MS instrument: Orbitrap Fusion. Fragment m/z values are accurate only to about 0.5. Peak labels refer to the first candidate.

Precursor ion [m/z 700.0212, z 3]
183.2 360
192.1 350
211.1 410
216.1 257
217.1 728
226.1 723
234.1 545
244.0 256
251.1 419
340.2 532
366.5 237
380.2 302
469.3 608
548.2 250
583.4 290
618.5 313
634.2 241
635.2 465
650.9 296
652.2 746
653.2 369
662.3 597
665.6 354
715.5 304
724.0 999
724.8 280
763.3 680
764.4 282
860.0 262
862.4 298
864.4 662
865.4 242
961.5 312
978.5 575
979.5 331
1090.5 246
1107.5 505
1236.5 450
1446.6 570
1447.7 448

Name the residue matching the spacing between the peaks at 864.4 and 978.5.
Gap of 114.1 observed, consistent with residue mass 114.0 for asparagine (N).

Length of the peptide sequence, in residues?
19 residues in total.

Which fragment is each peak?
y2 at 226.1 | y4 at 469.3 | y6 at 662.3 | y7 at 763.3 | y8 at 864.4 | y9 at 978.5 | y10 at 1107.5 | y11 at 1236.5 | y13 at 1446.6 | y13++ at 724.0 | y16++ at 860.0 | b2 at 251.1 | b3 at 380.2 | b6 at 652.2 | b8 at 862.4 | y10-NH3 at 1090.5 | b2-NH3 at 234.1 | b6-H2O at 634.2 | b6-NH3 at 635.2 | b6 isotope at 653.2 | y7 isotope at 764.4 | y8 isotope at 865.4 | y9 isotope at 979.5 | y13 isotope at 1447.7

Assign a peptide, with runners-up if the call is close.
NK(+8.01)ENSAPLEENTTGK(+8.01)NEAK(+8.01)
Confidence in the match: confident, 99%

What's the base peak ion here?
The identity of the m/z 724.0 peak is y13++: the last 13 residues (PLEENTTGKNEAK), charge 2+.

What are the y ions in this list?
y2, y4, y6, y7, y8, y9, y10, y11, y13 and y16.